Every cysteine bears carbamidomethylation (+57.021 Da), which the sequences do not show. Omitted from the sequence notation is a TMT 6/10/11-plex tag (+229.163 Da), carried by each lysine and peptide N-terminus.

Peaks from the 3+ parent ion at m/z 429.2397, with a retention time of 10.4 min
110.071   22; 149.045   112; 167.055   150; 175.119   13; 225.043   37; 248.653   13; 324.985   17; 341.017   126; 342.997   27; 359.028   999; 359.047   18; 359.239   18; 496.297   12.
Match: EVGSSTHLAR (prob. 90%)
Elemental formula: C51[13C]4H93N16[15N]O18
Calculated mass: 1284.6989 Da
Precursor error: -1.3 ppm
Share of listed intensity explained: 5%
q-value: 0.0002
Order not shown by the fragments: E1-T6, L8-A9
Fragment ions:
110.071   22 (imm(H)); 149.045   112 (unassigned); 167.055   150 (unassigned); 175.119   13 (y1); 225.043   37 (unassigned); 248.653   13 (y4++); 324.985   17 (unassigned); 341.017   126 (unassigned); 342.997   27 (unassigned); 359.028   999 (unassigned); 359.047   18 (unassigned); 359.239   18 (y3); 496.297   12 (y4).

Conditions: The origin of the sample is Oceanidesulfovibrio marinus. Sample conditions: run type: fraction series; strain: CS1; material: cells. Digest: trypsin. Acquired on Q Exactive Plus with HCD.